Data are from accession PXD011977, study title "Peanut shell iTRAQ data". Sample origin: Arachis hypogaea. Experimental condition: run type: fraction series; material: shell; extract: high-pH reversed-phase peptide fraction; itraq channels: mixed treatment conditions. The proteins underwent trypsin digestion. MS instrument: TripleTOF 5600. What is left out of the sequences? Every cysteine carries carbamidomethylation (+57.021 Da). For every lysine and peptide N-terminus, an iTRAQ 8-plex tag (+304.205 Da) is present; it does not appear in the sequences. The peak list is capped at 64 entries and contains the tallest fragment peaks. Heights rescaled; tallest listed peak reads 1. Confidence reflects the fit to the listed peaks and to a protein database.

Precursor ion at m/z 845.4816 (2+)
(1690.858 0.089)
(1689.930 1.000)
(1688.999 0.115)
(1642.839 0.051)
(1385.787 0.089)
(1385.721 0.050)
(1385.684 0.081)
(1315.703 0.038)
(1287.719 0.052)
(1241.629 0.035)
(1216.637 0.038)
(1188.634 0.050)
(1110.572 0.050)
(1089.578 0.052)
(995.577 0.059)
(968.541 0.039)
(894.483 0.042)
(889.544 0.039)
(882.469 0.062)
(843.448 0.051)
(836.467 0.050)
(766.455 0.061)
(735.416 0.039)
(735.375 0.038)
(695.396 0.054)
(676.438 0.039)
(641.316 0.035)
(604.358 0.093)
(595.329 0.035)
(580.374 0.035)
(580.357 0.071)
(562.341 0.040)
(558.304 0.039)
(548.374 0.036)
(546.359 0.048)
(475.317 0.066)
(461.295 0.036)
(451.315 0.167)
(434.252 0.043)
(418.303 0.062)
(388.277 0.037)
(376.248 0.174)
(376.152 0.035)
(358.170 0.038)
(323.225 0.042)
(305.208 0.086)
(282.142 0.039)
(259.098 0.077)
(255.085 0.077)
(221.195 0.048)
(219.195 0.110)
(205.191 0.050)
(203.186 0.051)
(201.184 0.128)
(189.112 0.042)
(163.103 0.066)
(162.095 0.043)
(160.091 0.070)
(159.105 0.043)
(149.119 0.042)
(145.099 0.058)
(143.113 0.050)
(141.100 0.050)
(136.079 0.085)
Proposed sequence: AVEMFIDEK, almost certain, 99%
Modifications: only the fixed ones | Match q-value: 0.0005 | Precursor neutral mass: 1688.949 Da | Order not fixed by the main ion series: M4-F5
What each peak is: p at 1689.930, b(1) at 376.248, y(1) at 451.315, b(3) at 604.358, y(2) at 580.357, b(2) at 475.317, b(5) at 882.469, y(3) at 695.396, p-18^2 at 836.467, b(7) at 1110.572, y(2)-18 at 562.341